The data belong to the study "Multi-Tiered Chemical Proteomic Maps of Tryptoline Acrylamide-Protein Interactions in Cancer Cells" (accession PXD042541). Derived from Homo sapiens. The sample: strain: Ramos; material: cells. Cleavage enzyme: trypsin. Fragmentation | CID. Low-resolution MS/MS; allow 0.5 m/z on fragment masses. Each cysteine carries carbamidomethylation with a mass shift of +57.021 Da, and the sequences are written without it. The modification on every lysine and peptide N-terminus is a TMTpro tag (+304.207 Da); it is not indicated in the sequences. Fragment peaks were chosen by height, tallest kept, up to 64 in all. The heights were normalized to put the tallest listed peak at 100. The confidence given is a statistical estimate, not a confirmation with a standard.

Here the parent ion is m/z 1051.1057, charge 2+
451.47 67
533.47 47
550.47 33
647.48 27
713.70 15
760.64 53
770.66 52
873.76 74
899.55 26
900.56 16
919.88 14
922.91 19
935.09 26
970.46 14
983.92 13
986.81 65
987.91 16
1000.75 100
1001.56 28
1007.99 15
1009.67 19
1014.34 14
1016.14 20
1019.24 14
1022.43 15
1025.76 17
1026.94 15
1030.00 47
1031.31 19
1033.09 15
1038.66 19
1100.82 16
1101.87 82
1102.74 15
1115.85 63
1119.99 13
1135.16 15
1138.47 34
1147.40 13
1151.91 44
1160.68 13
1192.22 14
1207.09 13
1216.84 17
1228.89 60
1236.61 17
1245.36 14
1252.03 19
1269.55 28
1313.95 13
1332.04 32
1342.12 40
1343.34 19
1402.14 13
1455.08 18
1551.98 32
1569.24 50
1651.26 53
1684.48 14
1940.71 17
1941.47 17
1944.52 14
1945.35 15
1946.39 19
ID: LDNLLLDTEGYVK
Assignment confidence: 99%
Chemical formula: C83[13C]14H159N17[15N]4O29
Error: +0.2 ppm
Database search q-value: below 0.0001
Organism: Homo sapiens
Residues the ladder does not order: L1-D2
Identified fragments: 451.47 -> y1; 533.47 -> b2; 550.47 -> y2; 647.48 -> b3; 713.70 -> y3; 760.64 -> b4; 770.66 -> y4; 873.76 -> b5; 899.55 -> y5; 900.56 -> y5 M+1; 986.81 -> b6; 987.91 -> b6 M+1; 1000.75 -> y6; 1001.56 -> y6 M+1; 1101.87 -> b7; 1102.74 -> b7 M+1; 1115.85 -> y7; 1228.89 -> y8; 1313.95 -> b9-18; 1332.04 -> b9; 1342.12 -> y9; 1455.08 -> y10; 1551.98 -> b11; 1569.24 -> y11; 1651.26 -> b12